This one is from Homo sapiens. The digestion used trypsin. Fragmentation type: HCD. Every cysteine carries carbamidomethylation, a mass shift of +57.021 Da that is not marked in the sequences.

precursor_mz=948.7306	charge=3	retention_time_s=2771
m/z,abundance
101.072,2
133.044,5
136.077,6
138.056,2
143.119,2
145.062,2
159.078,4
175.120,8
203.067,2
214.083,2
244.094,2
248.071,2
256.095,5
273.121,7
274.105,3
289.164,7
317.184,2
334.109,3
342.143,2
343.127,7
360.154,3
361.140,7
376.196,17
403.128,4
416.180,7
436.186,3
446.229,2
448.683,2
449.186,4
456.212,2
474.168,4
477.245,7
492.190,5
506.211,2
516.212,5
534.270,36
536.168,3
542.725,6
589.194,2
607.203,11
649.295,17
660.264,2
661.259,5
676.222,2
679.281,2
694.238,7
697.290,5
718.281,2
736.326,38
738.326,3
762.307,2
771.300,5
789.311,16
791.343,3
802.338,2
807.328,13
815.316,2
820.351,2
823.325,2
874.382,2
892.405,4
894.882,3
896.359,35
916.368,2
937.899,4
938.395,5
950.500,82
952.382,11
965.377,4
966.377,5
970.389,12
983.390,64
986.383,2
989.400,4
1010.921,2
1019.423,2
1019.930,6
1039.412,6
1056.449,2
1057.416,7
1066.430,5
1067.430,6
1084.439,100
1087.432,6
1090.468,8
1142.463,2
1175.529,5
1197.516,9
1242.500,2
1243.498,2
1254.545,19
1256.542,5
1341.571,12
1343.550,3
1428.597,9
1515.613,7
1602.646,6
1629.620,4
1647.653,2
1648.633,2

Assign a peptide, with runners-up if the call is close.
ASDSMDSLYSGQSSSSGITSCSDGTSNR, 99%

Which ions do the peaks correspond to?
1084.439 = y10; 983.390 = y9; 736.326 = y7; 534.270 = y5; 896.359 = y8; 1254.545 = y12; 376.196 = y3; 649.295 = y6; 789.311 = b8-H2O; 807.328 = b8; 1341.571 = y13; 970.389 = b9; 607.203 = b6; 952.382 = b9-H2O; 1428.597 = y14; 1197.516 = y11; 175.120 = y1; 694.238 = b7; 361.140 = b4; 273.121 = int. SGQ; 477.245 = y4; 343.127 = b4-H2O; 289.164 = y2; 1057.416 = b10; 542.725 = y10++; 1039.412 = b10-H2O; 136.077 = imm Y; 1067.430 = y10-H2O M+1; 133.044 = imm C(cam); 938.395 = y19++ M+1; 1066.430 = y10-H2O; 256.095 = b3-H2O; 966.377 = y9-NH3; 159.078 = b2; 474.168 = b5-H2O; 937.899 = y19++; 965.377 = y9-H2O; 1629.620 = b17-H2O; 436.186 = int. YSGQ; 360.154 = y7-NH3++; 1343.550 = y26++; 334.109 = int. DSM; 274.105 = b3; 676.222 = b7-H2O; 248.071 = int. SC; 1019.423 = y20++; 1647.653 = b17; 203.067 = int. SD; 1243.498 = b12 M+1; 1242.500 = b12; 589.194 = b6-H2O; 1010.921 = y20-NH3++; 448.683 = y8++; 101.072 = imm Q; 145.062 = int. SG